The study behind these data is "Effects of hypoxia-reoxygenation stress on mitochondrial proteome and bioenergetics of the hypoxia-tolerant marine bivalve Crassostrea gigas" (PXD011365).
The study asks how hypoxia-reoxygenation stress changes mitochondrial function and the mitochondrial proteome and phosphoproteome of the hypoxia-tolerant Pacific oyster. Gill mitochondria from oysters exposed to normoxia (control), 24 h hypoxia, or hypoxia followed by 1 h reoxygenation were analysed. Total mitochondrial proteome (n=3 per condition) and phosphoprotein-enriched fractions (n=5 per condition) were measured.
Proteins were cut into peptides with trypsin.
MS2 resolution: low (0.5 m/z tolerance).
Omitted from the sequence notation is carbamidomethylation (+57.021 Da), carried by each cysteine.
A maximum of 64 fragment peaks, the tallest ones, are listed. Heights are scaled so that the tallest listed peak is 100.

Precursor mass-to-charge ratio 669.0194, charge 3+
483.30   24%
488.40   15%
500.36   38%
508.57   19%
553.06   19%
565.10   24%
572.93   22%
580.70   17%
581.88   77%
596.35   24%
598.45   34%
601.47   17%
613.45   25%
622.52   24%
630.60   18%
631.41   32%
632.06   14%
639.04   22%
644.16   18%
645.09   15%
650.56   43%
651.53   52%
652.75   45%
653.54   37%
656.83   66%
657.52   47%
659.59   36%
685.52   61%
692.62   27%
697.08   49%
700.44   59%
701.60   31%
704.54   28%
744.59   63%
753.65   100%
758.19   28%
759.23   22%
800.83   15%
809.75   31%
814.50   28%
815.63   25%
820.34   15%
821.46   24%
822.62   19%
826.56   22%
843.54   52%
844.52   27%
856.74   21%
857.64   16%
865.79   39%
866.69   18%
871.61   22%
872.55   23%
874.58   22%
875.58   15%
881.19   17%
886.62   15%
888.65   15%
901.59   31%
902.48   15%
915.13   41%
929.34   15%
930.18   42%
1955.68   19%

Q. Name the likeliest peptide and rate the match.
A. GTNNILMVGGFSESPLLQK
Probability: 99%

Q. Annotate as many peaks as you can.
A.
m/z 483.30: b5-NH3+
m/z 500.36: b5+
m/z 553.06: b11++
m/z 572.93: y11-H2O++
m/z 581.88: y11++
m/z 596.35: b12++ or b6-NH3+
m/z 598.45: y5+
m/z 613.45: b6+
m/z 622.52: y12-H2O++
m/z 631.41: y12++
m/z 685.52: y6+
m/z 697.08: y13++
m/z 704.54: b14++
m/z 753.65: y14++
m/z 809.75: b16++
m/z 814.50: y7+
m/z 826.56: b8-NH3+
m/z 843.54: b8+
m/z 844.52: b8+ M+1
m/z 865.79: b17++
m/z 901.59: y8+
m/z 902.48: y8+ M+1
m/z 930.18: b18++